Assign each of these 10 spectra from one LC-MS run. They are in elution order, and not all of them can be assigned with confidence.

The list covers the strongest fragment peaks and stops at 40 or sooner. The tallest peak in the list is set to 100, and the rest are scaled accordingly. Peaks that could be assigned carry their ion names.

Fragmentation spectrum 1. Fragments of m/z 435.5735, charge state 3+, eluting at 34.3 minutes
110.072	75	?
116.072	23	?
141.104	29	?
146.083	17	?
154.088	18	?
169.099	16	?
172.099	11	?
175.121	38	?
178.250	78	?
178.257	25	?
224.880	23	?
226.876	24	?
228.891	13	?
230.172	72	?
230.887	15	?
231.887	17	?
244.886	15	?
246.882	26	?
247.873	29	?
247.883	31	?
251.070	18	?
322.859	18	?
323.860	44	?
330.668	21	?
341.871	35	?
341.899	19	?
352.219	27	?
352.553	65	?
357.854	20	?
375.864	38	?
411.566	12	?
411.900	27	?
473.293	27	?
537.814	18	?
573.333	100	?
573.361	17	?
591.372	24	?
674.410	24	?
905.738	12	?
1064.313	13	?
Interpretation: no confident match

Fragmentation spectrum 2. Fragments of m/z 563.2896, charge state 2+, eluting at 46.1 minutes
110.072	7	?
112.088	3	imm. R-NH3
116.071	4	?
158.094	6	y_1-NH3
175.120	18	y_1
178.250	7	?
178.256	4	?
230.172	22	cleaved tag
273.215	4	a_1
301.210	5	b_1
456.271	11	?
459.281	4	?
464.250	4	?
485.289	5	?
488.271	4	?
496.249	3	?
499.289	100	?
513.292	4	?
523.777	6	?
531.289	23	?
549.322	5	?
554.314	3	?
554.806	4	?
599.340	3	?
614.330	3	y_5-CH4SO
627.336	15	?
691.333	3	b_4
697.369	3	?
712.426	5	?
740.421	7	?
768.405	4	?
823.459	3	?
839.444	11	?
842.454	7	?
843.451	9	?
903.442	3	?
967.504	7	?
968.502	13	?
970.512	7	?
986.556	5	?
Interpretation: (tmt)-AM(ox)ENLM(ox)R
Match confidence: 45%
Could also be: something else (55%)

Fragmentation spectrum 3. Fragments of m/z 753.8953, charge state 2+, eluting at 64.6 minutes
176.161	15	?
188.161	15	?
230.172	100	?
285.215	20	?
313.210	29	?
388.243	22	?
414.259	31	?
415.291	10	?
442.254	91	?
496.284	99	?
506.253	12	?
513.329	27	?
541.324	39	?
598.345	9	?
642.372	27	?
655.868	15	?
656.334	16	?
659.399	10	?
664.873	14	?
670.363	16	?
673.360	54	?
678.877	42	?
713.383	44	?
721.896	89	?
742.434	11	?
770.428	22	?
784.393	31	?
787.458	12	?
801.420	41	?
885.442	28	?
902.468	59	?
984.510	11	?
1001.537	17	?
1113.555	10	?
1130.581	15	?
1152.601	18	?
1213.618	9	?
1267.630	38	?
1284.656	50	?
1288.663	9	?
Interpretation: unidentified

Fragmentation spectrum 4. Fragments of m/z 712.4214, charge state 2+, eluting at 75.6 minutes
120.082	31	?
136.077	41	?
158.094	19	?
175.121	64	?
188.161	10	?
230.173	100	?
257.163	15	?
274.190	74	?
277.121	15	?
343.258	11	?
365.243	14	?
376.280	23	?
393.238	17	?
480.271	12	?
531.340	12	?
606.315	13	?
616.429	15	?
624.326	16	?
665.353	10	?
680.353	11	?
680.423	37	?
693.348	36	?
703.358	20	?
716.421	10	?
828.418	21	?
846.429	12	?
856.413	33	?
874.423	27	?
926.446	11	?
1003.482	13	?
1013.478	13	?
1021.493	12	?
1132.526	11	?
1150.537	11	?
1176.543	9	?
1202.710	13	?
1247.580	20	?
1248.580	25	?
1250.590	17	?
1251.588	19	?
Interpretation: no reliable match

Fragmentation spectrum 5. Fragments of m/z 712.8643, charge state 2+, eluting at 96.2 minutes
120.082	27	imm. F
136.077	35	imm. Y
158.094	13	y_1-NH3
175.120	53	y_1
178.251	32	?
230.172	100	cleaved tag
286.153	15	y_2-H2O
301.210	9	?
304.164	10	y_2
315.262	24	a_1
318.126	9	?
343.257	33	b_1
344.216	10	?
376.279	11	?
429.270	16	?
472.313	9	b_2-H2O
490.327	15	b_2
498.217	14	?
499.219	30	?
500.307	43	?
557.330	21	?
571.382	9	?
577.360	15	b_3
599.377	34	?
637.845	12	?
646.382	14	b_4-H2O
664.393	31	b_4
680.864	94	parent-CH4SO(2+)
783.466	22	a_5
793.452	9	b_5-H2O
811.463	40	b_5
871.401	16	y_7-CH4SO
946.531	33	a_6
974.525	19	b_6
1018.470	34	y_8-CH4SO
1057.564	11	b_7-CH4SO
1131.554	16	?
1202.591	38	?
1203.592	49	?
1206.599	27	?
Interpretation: (tmt)-LFSSFYM(ox)ER
Match confidence: 99%
Could also be: none
Explained intensity: 64%

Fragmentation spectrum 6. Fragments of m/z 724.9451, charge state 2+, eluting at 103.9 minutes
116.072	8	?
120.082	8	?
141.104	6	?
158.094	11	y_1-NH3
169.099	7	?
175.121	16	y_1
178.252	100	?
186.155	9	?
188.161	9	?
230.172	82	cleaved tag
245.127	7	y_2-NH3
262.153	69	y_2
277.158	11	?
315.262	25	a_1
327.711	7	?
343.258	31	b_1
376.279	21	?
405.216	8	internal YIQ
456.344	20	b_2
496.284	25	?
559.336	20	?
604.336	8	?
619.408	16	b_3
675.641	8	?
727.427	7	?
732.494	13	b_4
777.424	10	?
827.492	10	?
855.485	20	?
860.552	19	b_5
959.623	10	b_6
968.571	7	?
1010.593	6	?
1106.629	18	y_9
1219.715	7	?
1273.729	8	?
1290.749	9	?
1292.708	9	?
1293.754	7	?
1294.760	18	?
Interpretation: (tmt)-IIYIQVIDSR
Match confidence: 98%
Could also be: none
Explained intensity: 49%

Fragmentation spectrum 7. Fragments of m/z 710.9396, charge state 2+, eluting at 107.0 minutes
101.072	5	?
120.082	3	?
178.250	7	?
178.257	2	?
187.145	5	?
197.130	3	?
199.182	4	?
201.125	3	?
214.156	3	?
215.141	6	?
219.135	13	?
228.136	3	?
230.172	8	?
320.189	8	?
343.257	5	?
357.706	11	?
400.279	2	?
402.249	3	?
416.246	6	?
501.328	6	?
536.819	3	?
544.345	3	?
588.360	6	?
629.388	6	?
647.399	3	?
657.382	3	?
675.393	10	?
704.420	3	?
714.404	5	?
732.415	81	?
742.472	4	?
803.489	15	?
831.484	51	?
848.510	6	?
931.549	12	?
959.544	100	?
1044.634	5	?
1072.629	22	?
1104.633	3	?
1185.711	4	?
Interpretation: none found

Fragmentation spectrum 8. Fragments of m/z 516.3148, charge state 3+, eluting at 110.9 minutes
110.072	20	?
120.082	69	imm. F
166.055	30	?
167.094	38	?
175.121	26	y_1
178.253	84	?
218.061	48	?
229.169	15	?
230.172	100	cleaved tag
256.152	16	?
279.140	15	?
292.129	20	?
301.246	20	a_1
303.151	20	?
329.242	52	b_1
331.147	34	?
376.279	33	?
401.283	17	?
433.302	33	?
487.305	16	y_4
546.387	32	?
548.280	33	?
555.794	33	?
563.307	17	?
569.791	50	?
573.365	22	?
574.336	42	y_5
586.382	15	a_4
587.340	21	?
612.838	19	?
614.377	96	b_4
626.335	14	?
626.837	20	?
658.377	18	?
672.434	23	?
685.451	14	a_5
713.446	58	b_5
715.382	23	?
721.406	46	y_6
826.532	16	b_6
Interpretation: (tmt)-VVGEVIFSAIQR
Match confidence: 98%
Could also be: none
Explained intensity: 43%

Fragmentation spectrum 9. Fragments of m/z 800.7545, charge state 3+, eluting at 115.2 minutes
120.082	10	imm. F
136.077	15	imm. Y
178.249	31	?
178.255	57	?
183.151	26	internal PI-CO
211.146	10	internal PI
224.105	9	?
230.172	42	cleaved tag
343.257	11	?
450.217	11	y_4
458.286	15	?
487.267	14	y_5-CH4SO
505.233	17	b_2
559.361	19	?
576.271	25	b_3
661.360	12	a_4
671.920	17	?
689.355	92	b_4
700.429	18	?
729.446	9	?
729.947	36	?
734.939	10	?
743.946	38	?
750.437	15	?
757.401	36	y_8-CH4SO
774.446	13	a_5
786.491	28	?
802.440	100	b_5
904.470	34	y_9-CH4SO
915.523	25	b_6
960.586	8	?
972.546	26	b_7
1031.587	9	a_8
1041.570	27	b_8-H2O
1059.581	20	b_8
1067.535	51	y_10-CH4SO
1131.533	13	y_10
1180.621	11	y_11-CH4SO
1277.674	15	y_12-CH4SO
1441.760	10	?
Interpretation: (tmt)-C(cam)DALLLGSPIYFGNVTGAM(ox)R
Match confidence: 90%
Could also be: none
Explained intensity: 66%

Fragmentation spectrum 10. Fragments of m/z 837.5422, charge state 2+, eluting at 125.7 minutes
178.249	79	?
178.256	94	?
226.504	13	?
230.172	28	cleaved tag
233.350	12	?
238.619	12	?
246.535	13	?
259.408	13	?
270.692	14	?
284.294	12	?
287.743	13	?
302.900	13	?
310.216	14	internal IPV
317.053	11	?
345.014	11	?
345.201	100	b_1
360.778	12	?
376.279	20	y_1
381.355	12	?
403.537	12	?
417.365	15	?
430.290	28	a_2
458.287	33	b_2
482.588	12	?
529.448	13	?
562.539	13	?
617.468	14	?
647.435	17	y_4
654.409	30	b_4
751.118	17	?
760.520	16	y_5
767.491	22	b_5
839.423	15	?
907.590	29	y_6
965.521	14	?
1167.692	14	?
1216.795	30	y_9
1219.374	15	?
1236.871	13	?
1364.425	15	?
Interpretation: (tmt)-DIPVIFLSALK(tmt)
Match confidence: 95%
Could also be: none
Explained intensity: 41%

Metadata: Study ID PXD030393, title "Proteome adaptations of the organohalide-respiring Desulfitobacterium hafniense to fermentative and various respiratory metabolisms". The sample comes from Desulfitobacterium hafniense DCB-2. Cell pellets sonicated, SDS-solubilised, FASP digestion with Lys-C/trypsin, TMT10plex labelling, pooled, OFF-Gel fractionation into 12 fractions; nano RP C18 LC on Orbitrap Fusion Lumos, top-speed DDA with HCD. Conditions of this sample: strain: DCB-2; material: cells; extract: OFF-Gel peptide fraction; fraction: 07. Digestion enzyme: trypsin. The fragmentation method was HCD, and the measurements were made on Orbitrap Fusion Lumos.